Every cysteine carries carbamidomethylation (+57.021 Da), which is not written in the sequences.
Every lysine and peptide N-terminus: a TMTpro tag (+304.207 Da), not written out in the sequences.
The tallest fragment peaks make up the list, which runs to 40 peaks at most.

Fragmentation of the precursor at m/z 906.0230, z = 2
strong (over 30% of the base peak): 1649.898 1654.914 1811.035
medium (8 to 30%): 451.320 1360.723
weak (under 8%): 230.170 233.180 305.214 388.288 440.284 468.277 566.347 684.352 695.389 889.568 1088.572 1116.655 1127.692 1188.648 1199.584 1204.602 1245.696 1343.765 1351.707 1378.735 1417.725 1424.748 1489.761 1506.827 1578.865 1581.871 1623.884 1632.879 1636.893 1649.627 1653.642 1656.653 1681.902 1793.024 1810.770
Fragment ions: 451.320 (y1 +K), 566.347 (y2 +D), 695.389 (y3 +E), 1127.692 (y4 +K), 1343.765 (y6 +SE), 468.277 (b1 +Y), 684.352 (b3 +SE), 1116.655 (b4 +K), 1245.696 (b5 +E), 1360.723 (b6 +D), 440.284 (a1), 1811.035 (precursor), 305.214 (cleaved tag)
Top hit: YSEKEDK
Assignment confidence: probable, 95%
Other possibilities: YDTKEDK - unlikely, 5%
Modified residues: only the fixed ones; Chemical formula: C62[13C]21H134N12[15N]6O25; Error: +1.1 ppm; Matched intensity: 48%; Backbone bonds with an ion: 5 of 6; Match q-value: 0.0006; Organism: Python bivittatus; Neutral mass: 1810.031 Da

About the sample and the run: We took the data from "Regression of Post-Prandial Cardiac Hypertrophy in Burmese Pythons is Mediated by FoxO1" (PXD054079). The sample was obtained from Python bivittatus. Sample conditions: material: heart ventricle tissue; mixed: pooled feeding timepoints (TMT multiplex). The digest was prepared with trypsin. What were the spectra measured on? Q Exactive HF-X. These are deconvoluted peaks, so an ion of higher charge, the precursor included, can appear at its 1+ m/z.